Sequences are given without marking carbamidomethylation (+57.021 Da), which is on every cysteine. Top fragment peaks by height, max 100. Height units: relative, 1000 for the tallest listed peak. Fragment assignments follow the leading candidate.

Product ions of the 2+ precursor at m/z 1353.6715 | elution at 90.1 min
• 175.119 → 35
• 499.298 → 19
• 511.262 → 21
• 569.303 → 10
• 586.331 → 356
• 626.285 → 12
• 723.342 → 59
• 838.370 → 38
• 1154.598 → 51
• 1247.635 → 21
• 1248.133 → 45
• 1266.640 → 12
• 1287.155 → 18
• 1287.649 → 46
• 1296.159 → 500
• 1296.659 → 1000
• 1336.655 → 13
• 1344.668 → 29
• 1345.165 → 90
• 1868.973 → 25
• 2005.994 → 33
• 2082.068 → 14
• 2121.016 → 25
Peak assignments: 175.119 is y(1) +R, 499.298 is y(4) +PLN, 586.331 is y(5) +S, 1868.973 is y(16), 1154.598 is y(20)^2+, 1247.635 is y(22)^2+ +GE, 1296.159 is y(23)^2+ +P, 626.285 is b(6), 723.342 is b(7) +P, 838.370 is b(8) +D, 2005.994 is b(18), 2121.016 is b(19) +D, 569.303 is y(5)-17, 1287.155 is y(23)-18^2+, 1287.649 is y(23)-17^2+, 1344.668 is parent-18^2+, 1345.165 is parent-17^2+, 511.262 is int. PGEAR, 1248.133 is y(22)^2+ isotope, 1296.659 is y(23)^2+ isotope
Call: DPGEARPDITHQSLLMLMDSPLNR
Confidence: 0.90
Modifications: none; Elemental formula: C114H188N34O38S2; Calculated mass: 2705.3265 Da; Precursor mass error: +0.7 ppm; Matched intensity: 98%; Bonds covered: 10 of 23; Taxon: Homo sapiens; Observed mass: 2705.328 Da; Residues whose order the peaks leave open: G3-E4, A5-R6, I9-M18, P21-N23

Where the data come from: Material from Homo sapiens was analysed. Sample conditions: material: bladder tissue; method: LC-MS/MS, Q Exactive HF. Protein digestion was performed with trypsin. Method used for fragmentation: HCD.